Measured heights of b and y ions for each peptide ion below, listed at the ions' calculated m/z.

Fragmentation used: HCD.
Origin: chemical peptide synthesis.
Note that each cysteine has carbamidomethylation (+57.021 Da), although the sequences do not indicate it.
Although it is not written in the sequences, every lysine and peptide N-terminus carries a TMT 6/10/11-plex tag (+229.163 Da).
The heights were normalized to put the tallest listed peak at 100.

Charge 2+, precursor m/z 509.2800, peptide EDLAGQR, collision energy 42
175.119	76	y1
359.213	17	b1
360.199	8	y3
431.236	8	y4
474.240	100	b2
544.320	64	y5
587.324	49	b3
658.361	35	b4
659.347	32	y6
715.382	24	b5

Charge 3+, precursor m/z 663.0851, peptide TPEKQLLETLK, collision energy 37
331.218	58	b1
376.276	35	y1
457.789	9	b4²⁺
489.360	18	y2
521.818	42	b5²⁺
557.313	11	b3
578.361	43	b6²⁺
590.407	33	y3
634.903	32	b7²⁺
699.424	31	b8²⁺
715.971	16	y8²⁺
719.450	35	y4
749.948	21	b9²⁺
780.492	4	y9²⁺
806.490	8	b10²⁺
829.019	100	y10²⁺
832.534	34	y5
945.618	15	y6
1042.630	3	b5
1073.677	7	y7
1155.714	2	b6
1268.798	3	b7
1397.840	3	b8
1498.888	4	b9

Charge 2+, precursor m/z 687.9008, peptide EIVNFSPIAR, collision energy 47
175.119	58	y1
246.156	10	y2
359.213	100	b1
456.293	16	y4
472.297	69	b2
543.325	4	y5
571.365	45	b3
685.408	64	b4
690.393	6	y6
832.477	12	b5
903.505	5	y8
919.509	7	b6
1016.589	4	y9

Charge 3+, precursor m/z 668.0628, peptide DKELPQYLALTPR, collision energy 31
175.119	5	y1
272.172	7	y2
345.197	10	b1
351.731	6	b2²⁺
373.219	5	y3
416.252	51	b3²⁺
417.248	2	y7²⁺
472.794	100	b4²⁺
486.303	8	y4
521.321	10	b5²⁺
529.803	18	y9²⁺
557.341	22	y5
585.350	42	b6²⁺
586.345	4	y10²⁺
666.882	39	b7²⁺
670.425	19	y6
723.424	32	b8²⁺
758.942	35	b9²⁺
815.484	11	b10²⁺
829.496	14	y12²⁺
831.498	7	b3
833.488	24	y7
866.008	8	b11²⁺
914.535	7	b12²⁺
944.582	22	b4
961.547	8	y8
1058.599	63	y9
1169.693	3	b6
1171.683	9	y10
1300.726	3	y11
1332.756	1	b7

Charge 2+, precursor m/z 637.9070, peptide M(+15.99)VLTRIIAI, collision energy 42
132.102	57	y1
203.139	89	y2
316.223	9	y3
377.206	46	b1
423.757	40	b5²⁺
429.307	14	y4
476.274	37	b2
480.299	9	b6²⁺
536.841	9	b7²⁺
572.360	6	b8²⁺
585.408	100	y5
589.358	51	b3
686.456	40	y6
690.406	11	b4
799.540	49	y7
898.608	74	y8

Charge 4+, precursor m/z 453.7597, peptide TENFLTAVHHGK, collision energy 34
285.682	35	y3²⁺
326.861	2	y7³⁺
331.218	9	b1
354.211	42	y4²⁺
376.276	16	y1
403.745	13	y5²⁺
433.297	63	y2
439.264	23	y6²⁺
460.260	29	b2
489.788	100	y7²⁺
546.330	28	y8²⁺
570.356	55	y3
574.303	94	b3
619.864	3	y9²⁺
707.415	8	y4
721.372	43	b4
806.483	1	y5
834.456	2	b5

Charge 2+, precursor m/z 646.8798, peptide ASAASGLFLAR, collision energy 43
175.119	100	y1
246.156	12	y2
301.207	29	b1
388.239	29	b2
459.276	29	b3
506.309	7	y4
530.314	18	b4
617.346	14	b5
619.393	4	y5
674.367	70	b6
676.414	6	y6
763.446	7	y7
787.451	54	b7
834.483	11	y8
905.520	9	y9
934.520	22	b8
992.552	10	y10
1047.604	3	b9
1118.641	5	b10

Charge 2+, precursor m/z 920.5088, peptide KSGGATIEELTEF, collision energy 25
295.129	4	y2
396.177	7	y3
480.798	4	b6²⁺
509.261	3	y4
537.340	10	b7²⁺
587.428	4	b1
601.861	20	b8²⁺
638.303	2	y5
666.382	78	b9²⁺
674.460	2	b2
722.924	100	b10²⁺
767.346	2	y6
773.448	91	b11²⁺
837.969	84	b12²⁺
859.540	3	b5
960.588	3	b6
1073.672	7	b7
1202.714	7	b8
1331.757	8	b9
1444.841	8	b10
1545.889	2	b11

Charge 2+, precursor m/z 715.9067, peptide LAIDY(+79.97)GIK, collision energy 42
343.254	100	b1
376.276	83	y1
414.291	88	b2
489.360	11	y2
527.375	26	b3
546.381	24	y3
642.402	66	b4
789.411	27	y4
885.432	8	b5
904.438	15	y5
942.453	13	b6
1017.522	10	y6
1055.538	8	b7
1088.559	15	y7

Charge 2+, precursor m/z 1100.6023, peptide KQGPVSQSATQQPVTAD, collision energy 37
134.045	3	y1
205.082	14	y2
306.130	53	y3
405.198	9	y4
502.251	84	y5
587.428	87	b1
630.309	5	y6
635.880	100	b8²⁺
671.398	92	b9²⁺
715.487	62	b2
721.922	95	b10²⁺
772.508	45	b3
785.951	87	b11²⁺
849.981	72	b12²⁺
869.561	4	b4
898.507	3	b13²⁺
948.041	1	b14²⁺
968.629	38	b5
1055.661	17	b6
1183.720	23	b7
1270.752	16	b8
1341.789	19	b9
1442.837	12	b10
1570.895	9	b11
1698.954	4	b12

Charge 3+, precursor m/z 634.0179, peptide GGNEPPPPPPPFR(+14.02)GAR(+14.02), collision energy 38
189.135	12	y1
287.192	2	b1
317.193	2	y3
344.213	1	b2
458.256	15	b3
463.272	5	y8²⁺
511.798	12	y9²⁺
560.325	15	y10²⁺
587.299	100	b4
608.851	11	y11²⁺
657.378	10	y12²⁺
684.351	13	b5
731.431	2	y6
781.404	2	b6
828.484	6	y7
925.537	8	y8
1022.589	10	y9
1119.642	7	y10
1216.695	1	y11

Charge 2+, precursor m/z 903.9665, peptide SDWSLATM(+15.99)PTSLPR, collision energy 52
175.119	28	y1
272.172	31	y2
317.202	20	b1
385.256	8	y3
432.229	100	b2
472.288	11	y4
573.336	1	y5
618.308	18	b3
670.388	3	y6
705.341	30	b4
818.425	10	b5
889.462	5	b6

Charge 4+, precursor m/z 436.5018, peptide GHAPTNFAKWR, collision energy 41
175.119	32	y1
212.629	37	b2²⁺
248.147	3	b3²⁺
287.192	49	b1
359.732	3	y3²⁺
361.198	4	y2
395.250	9	y4²⁺
404.219	1	b6²⁺
424.251	100	b2
468.784	8	y5²⁺
495.288	30	b3
525.806	16	y6²⁺
576.330	25	y7²⁺
624.856	12	y8²⁺
718.456	2	y3
789.493	5	y4
936.562	4	y5
1050.605	4	y6
1151.652	3	y7